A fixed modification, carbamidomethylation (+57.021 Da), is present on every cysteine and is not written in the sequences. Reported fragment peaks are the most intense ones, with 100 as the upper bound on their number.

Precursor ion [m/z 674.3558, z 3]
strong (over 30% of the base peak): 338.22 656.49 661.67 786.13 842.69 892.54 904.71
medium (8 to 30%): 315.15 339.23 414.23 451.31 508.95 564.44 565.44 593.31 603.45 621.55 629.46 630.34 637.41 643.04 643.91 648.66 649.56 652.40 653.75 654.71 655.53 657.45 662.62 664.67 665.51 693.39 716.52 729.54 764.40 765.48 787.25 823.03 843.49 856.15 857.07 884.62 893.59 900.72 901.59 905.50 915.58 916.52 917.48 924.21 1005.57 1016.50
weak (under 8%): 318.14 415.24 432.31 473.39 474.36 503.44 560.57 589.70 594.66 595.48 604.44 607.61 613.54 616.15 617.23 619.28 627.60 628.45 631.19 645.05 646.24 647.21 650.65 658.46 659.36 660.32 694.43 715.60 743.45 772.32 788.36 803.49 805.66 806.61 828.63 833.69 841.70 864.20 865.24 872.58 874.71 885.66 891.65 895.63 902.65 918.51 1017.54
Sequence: NVYTDPLNVLQAELLYR
Certainty: near certain
Mods: none
Molecular formula: C92H145N23O28
Calculated mass: 2020.0629 Da
Explained intensity: 46%
Bonds covered: 13 of 16
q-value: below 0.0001
Neutral mass: 2020.046 Da
Fragment matches:
mz,ion
338.22,y2
451.31,y3
503.44,y8++
508.95,b9++
564.44,y4
565.44,b10++
593.31,b5
629.46,b11++
693.39,y5
694.43,y5 isotope
729.54,b13++
764.40,y6
765.48,y6 isotope
786.13,b14++
803.49,b7
823.03,y14++
842.69,b15++
892.54,y7
893.59,y7 isotope
904.71,y15++
917.48,b8
918.51,b8 isotope
924.21,b16++
1005.57,y8
1016.50,b9
1017.54,b9 isotope

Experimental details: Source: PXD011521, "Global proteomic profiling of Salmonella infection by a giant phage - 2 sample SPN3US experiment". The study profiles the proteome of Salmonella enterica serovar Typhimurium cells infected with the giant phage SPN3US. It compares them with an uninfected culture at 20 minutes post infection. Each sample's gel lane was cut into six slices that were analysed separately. The protease here was trypsin. Run on LTQ Orbitrap Velos. Low-resolution MS/MS; allow 0.5 m/z on fragment masses.